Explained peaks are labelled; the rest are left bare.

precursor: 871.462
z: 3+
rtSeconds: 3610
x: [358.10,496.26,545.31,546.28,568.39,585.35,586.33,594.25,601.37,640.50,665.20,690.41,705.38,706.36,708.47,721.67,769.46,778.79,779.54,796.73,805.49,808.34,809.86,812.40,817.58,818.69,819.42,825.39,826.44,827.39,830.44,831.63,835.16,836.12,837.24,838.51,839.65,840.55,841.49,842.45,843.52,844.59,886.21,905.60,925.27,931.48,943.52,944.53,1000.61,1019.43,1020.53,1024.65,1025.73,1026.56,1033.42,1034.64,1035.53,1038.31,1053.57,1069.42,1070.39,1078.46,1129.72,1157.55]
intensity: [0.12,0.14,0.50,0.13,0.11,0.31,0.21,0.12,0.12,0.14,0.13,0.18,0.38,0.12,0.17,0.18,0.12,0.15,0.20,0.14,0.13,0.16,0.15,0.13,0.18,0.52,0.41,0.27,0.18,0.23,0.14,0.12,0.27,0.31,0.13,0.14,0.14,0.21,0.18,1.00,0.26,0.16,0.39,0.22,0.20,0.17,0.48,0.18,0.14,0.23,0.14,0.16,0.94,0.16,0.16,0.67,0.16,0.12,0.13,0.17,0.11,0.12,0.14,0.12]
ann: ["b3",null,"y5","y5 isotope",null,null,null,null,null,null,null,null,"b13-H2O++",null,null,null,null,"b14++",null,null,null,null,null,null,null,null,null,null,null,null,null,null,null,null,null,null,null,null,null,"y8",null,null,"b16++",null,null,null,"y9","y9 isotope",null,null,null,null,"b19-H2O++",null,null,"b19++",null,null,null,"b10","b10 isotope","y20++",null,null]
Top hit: [Acetyl]-MLAVNKPMAATQEEITPTVPVTTK
Match probability: 90%
Modified residues: acetylation on the N-terminus | Molecular formula: C114H194N28O37S2 | Theoretical neutral mass: 2611.3601 Da | Intensity explained: 37% | Cleavages seen: 7 of 23 | Protein match: Polyadenylate-binding protein (TCDM_01672, V5BYR2) | Location: 1-24 | Protein's organism: Trypanosoma cruzi | Precursor neutral mass: 2611.364 Da

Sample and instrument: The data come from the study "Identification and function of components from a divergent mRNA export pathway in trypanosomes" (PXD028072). The specimen is from Trypanosoma cruzi Dm28c. The sample: strain: Dm28c; treatment: pull-down bait TcSub2. Enzyme: trypsin. Acquisition instrument: LTQ Orbitrap XL ETD. MS2 resolution: low (0.5 m/z tolerance).